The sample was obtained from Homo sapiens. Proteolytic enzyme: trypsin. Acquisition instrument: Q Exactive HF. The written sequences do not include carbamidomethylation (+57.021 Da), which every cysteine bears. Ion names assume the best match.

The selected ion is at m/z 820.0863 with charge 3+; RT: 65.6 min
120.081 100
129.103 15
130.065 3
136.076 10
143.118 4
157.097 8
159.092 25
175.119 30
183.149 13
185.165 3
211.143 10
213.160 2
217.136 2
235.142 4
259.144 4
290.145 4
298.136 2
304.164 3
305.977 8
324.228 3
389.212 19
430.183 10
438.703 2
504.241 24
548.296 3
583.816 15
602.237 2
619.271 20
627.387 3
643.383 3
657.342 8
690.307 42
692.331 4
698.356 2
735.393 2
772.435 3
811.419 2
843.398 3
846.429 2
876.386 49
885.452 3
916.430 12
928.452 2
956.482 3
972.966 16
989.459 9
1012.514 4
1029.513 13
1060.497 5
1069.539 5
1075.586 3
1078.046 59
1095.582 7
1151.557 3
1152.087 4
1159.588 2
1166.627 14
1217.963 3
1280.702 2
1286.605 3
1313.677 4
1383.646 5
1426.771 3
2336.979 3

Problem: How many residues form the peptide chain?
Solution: Residues: 21.

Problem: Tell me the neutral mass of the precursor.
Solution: With 1.00728 as the proton mass, (m/z − 1.00728) × 3 = 2457.237 Da.

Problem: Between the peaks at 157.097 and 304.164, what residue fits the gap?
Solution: Difference 147.067, in line with phenylalanine (F) (residue mass 147.068).

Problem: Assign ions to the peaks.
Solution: 120.081 Imm-F, 1078.046 y18²⁺, 876.386 y7, 690.307 y6, 175.119 y1, 159.092 Imm-W, 504.241 y4, 619.271 y5, 389.212 y3, 972.966 y16²⁺, 129.103 a2, 183.149 internal-PL-CO, 1029.513 y17²⁺, 916.430 y15²⁺, 211.143 internal-PL, 136.076 Imm-Y, 430.183 y7-NH3²⁺, 989.459 y8, 157.097 b2, 1383.646 y12, 1069.539 y18-NH3²⁺, 1060.497 y9, 692.331 y12²⁺, 290.145 y2, 1151.557 y19²⁺, 1286.605 y11, 324.228 internal-PLL, 304.164 b3, 1075.586 b9, 627.387 b6, 772.435 b7-H2O, 602.237 y5-NH3, 438.703 y7²⁺, 298.136 internal-PEA, 735.393 b13²⁺

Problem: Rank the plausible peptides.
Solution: GVFPLLYREPPEAIWADDVDR
ID confidence: 0.99

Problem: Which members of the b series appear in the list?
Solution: b2, b3, b6, b9 and b13.

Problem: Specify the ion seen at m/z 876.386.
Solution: Ion: y7. m/z: 876.386. Corresponds to the last 7 residues (WADDVDR), charge 1+.

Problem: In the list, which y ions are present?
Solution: y1, y2, y3, y4, y5, y6, y7, y8, y9, y11, y12, y15, y16, y17, y18 and y19.